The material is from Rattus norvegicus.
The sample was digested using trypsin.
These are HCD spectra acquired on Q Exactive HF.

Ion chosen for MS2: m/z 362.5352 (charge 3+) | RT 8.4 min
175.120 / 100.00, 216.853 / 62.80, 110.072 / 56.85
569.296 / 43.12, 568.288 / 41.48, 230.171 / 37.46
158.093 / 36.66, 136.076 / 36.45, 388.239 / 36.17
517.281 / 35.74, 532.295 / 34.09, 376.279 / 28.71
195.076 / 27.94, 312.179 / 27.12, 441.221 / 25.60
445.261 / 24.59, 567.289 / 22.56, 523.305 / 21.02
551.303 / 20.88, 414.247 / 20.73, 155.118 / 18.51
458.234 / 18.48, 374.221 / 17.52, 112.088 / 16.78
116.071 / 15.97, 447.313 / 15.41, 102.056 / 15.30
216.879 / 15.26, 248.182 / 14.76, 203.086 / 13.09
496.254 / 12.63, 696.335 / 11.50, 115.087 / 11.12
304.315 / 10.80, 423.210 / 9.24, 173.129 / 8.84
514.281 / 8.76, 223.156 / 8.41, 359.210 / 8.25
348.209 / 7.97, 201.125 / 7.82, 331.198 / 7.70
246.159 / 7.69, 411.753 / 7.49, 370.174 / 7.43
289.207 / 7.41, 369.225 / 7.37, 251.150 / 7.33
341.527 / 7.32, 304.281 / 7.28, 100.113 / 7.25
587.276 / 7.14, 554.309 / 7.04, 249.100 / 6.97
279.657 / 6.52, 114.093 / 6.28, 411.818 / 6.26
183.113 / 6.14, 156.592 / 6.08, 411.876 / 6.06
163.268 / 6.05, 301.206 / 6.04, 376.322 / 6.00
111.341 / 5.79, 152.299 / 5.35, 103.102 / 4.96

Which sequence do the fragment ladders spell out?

The neutral mass is 1084.584 Da for the 3+ precursor at m/z 362.5352.

y series, C-terminal residue first, counted from water plus a proton (19.018):
y1 175.120: +156.102 = R
y2 312.179: +137.059 = H
y3 441.221: +129.042 = E
y4 554.309: +113.088 = L/I
From the last y ion up to MH+: 531.28 = a gap of unknown composition

For the b series, read from the N-terminus and start from a proton (1.007):
b2 374.221: +373.214 = tentatively G + S, after taking off the terminal +229.16, order unknown
b3 445.261: +71.040 = A
b4 532.295: +87.034 = S

What the steps support is {373.214}ASLEHR; they leave the rest open. Each L may be isoleucine.

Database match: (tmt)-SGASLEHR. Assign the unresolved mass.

373.214 Da is (tmt)-SG, whose residues add up to 373.216.
Its calculated mass is 1084.583 Da, and the precursor gives 1084.584.

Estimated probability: 0.98
Ions assigned:
ion	m/z
E immonium	102.056
H immonium	110.072
R-NH3 immonium	112.088
y(2)++	156.592
y(1)-NH3+	158.093
y(1)+	175.120
cleaved tag	230.171
a(1)+	289.207
y(2)+	312.179
b(2)+	374.221
y(3)-H2O+	423.210
y(3)+	441.221
b(3)+	445.261
b(4)-H2O+	514.281
b(4)+	532.295
y(4)+	554.309